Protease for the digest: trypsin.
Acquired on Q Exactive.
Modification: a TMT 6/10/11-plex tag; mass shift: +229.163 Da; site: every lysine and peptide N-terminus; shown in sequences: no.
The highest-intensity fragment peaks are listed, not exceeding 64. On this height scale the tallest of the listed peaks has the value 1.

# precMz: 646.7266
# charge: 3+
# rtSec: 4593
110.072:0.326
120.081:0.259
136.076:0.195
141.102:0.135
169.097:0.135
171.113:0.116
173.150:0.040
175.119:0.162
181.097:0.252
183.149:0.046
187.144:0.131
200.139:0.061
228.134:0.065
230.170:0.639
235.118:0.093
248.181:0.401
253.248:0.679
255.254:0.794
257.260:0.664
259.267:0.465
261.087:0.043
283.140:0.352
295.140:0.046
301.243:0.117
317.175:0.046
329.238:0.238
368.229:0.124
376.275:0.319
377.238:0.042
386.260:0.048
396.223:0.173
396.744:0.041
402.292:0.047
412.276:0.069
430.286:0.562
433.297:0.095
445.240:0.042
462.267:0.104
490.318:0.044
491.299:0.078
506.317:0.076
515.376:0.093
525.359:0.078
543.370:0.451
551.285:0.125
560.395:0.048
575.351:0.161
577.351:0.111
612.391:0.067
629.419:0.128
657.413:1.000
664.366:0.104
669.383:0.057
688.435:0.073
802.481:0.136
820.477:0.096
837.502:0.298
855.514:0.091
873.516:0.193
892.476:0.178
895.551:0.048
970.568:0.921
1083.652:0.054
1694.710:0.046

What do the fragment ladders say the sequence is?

The neutral mass of the precursor (m/z 646.7266, 3+) is 1937.158 Da.

y series, C-terminal residue first, counted from water plus a proton (19.018):
y1 175.119: +156.101 = R
y 462.267: +287.148 = perhaps M + R (order unknown)
y 575.351: +113.084 = L/I
y 688.435: +113.084 = L/I
y 802.481: +114.046 = N
y 873.516: +71.035 = A
y 970.568: +97.052 = P
y 1083.652: +113.084 = L/I
Last y -> MH+ (whole peptide): 854.51 = residues left unassigned

Starting from a proton (1.007), the b series reads from the N-terminus:
b1 329.238: +328.231 = V with the terminal +229.16
b2 430.286: +101.048 = T
b3 543.370: +113.084 = L/I
b4 657.413: +114.043 = N
b6 855.514: +198.101 = perhaps P + T (order unknown)

Result: VTLN[198.101]LPANLL[287.148]R, incomplete where a mass is shown. L stands for leucine or isoleucine, which have the same mass.

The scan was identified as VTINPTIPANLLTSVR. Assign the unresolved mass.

The gap of 198.101 is PT, calculated 198.100.
The gap of 287.148 is TSV, calculated 287.148.
Peptide mass: 1937.151 Da (calculated).

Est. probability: 0.99
Fragment ions:
  175.119 y1
  462.267 y4
  575.351 y5
  688.435 y6
  802.481 y7
  873.516 y8
  970.568 y9
  1083.652 y10
  329.238 b1
  430.286 b2
  543.370 b3
  657.413 b4
  855.514 b6
  445.240 y4-NH3
  412.276 b2-H2O
  525.359 b3-H2O
  837.502 b6-H2O
  301.243 a1
  402.292 a2
  515.376 a3
  629.419 a4
  283.140 int PAN
  396.223 int IPAN
  230.170 tag ion